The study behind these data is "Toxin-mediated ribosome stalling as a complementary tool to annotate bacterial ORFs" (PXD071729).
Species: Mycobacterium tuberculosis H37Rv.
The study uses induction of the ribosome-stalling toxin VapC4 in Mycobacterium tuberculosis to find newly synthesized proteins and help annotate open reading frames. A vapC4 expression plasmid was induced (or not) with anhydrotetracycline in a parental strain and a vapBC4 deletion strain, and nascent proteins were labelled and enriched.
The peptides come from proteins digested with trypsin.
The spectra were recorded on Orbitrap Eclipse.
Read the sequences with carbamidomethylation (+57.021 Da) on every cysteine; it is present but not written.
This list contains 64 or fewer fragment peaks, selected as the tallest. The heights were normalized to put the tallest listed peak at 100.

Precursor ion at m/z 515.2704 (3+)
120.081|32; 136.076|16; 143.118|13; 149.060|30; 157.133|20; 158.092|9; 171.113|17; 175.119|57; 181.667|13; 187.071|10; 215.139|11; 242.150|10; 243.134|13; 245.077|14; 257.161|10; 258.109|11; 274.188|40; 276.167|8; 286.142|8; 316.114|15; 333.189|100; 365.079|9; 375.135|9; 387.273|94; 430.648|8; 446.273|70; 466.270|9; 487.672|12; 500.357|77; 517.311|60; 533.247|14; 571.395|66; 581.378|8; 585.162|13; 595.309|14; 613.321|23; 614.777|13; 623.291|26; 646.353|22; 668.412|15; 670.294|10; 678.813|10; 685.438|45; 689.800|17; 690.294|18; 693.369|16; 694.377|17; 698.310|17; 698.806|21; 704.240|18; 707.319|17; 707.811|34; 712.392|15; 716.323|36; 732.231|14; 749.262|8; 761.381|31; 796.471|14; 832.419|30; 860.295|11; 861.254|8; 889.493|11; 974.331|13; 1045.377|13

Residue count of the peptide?
It contains 14 residues.

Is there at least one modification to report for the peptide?
None to report.

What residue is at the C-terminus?
Arginine, R.

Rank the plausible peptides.
ELIQEVADEAIGTR - very strong, 99%

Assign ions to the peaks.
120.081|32 [unknown]; 136.076|16 [unknown]; 143.118|13 [unknown]; 149.060|30 [unknown]; 157.133|20 [unknown]; 158.092|9 [y1-NH3]; 171.113|17 [unknown]; 175.119|57 [y1]; 181.667|13 [unknown]; 187.071|10 [unknown]; 215.139|11 [a2]; 242.150|10 [internal AIG]; 243.134|13 [b2]; 245.077|14 [unknown]; 257.161|10 [unknown]; 258.109|11 [unknown]; 274.188|40 [unknown]; 276.167|8 [y2]; 286.142|8 [internal VAD]; 316.114|15 [internal ADE]; 333.189|100 [y3]; 365.079|9 [unknown]; 375.135|9 [unknown]; 387.273|94 [unknown]; 430.648|8 [unknown]; 446.273|70 [y4]; 466.270|9 [b4-H2O]; 487.672|12 [unknown]; 500.357|77 [unknown]; 517.311|60 [y5]; 533.247|14 [unknown]; 571.395|66 [unknown]; 581.378|8 [unknown]; 585.162|13 [unknown]; 595.309|14 [b5-H2O]; 613.321|23 [b5]; 614.777|13 [unknown]; 623.291|26 [unknown]; 646.353|22 [y6]; 668.412|15 [unknown]; 670.294|10 [unknown]; 678.813|10 [unknown]; 685.438|45 [unknown]; 689.800|17 [unknown]; 690.294|18 [unknown]; 693.369|16 [unknown]; 694.377|17 [b6-H2O]; 698.310|17 [unknown]; 698.806|21 [unknown]; 704.240|18 [unknown]; 707.319|17 [unknown]; 707.811|34 [unknown]; 712.392|15 [b6]; 716.323|36 [unknown]; 732.231|14 [unknown]; 749.262|8 [unknown]; 761.381|31 [y7]; 796.471|14 [unknown]; 832.419|30 [y8]; 860.295|11 [unknown]; 861.254|8 [unknown]; 889.493|11 [unknown]; 974.331|13 [unknown]; 1045.377|13 [unknown]